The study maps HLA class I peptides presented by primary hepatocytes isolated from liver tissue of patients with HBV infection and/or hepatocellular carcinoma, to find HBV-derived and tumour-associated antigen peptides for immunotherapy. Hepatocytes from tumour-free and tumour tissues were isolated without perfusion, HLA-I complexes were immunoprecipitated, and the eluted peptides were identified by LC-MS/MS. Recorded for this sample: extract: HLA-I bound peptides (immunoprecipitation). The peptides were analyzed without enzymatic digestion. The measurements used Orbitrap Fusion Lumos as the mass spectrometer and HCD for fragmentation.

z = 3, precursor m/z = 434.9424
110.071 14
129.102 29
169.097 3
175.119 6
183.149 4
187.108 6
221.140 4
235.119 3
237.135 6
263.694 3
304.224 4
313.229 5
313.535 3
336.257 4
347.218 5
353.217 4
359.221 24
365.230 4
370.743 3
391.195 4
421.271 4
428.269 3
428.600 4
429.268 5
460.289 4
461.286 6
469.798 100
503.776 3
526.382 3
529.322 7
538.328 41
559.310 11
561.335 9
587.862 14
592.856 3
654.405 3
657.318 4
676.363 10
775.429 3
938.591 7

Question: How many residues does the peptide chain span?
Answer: Length: 11 residues.

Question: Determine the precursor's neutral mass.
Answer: Taking the proton mass 1.00728 off the m/z and then multiplying by 3 gives 1301.805 Da.

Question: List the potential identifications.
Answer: KVHPAVVIRQR (99%)

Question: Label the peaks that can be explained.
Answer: 110.07 -> immonium H, 169.10 -> PA internal, 175.12 -> y1, 235.12 -> HP internal, 237.14 -> VH internal, 313.54 -> y8+++, 347.22 -> b3-H2O, 359.22 -> y9+++, 365.23 -> b3, 421.27 -> y7++, 429.27 -> precursor-NH3+++, 461.29 -> y8-NH3++, 469.80 -> y8++, 538.33 -> y9++, 587.86 -> y10++, 654.41 -> y5-NH3, 938.59 -> y8